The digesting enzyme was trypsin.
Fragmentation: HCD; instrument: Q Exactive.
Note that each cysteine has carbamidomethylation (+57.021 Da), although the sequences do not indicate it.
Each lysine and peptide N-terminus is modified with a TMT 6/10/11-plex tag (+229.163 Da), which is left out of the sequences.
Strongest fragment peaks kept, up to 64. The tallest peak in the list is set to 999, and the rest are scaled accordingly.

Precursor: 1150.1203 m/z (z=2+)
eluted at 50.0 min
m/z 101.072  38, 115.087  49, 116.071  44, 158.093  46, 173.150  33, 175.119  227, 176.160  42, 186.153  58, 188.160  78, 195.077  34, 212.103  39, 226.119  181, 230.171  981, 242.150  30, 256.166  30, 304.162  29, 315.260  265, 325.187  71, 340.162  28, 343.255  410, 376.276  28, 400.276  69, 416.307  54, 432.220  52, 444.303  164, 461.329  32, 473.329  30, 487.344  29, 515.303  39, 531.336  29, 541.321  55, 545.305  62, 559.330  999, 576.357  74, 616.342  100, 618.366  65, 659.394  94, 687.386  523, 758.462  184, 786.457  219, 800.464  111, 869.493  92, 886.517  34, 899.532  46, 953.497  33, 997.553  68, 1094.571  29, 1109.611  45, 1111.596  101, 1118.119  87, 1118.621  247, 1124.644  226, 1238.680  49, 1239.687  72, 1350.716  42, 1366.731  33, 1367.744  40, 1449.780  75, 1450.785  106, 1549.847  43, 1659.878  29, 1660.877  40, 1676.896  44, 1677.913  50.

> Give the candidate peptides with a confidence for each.
* LTDQVM(+15.99)QNPQVLAALQER - 98%

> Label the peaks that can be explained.
y1 = 175.12, y2 = 304.16, y3 = 432.22, y4 = 545.31, y5 = 616.34, y7 = 800.46, y8 = 899.53, y10 = 1124.64, y11 = 1238.68, b1 = 343.26, b2 = 444.30, b3 = 559.33, b4 = 687.39, b5 = 786.46, y1-NH3 = 158.09, y13-CH4SO = 1449.78, b3-H2O = 541.32, b6-CH4SO = 869.49, b7-CH4SO = 997.55, b8-CH4SO = 1111.60, a1 = 315.26, a2 = 416.31, a3 = 531.34, a4 = 659.39, a5 = 758.46, p-CH4SO 2+ = 1118.12, int. NP = 212.10, int. PQ = 226.12, int. LQ = 242.15, int. LAA = 256.17, int. PQV = 325.19, int. QNP = 340.16, Q immonium = 101.07, tag ion = 230.17, y11 M+1 = 1239.69, y13-CH4SO M+1 = 1450.79

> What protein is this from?
Nucleosome assembly protein 1-like 4 (Nap1l4, Q78ZA7), residues 27 to 44.

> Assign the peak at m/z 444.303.
The identity of the m/z 444.303 peak is b2: the first 2 residues (LT), charge 1+.

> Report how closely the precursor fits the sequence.
The m/z calculates to 1150.1175, so the error is +2.4 ppm.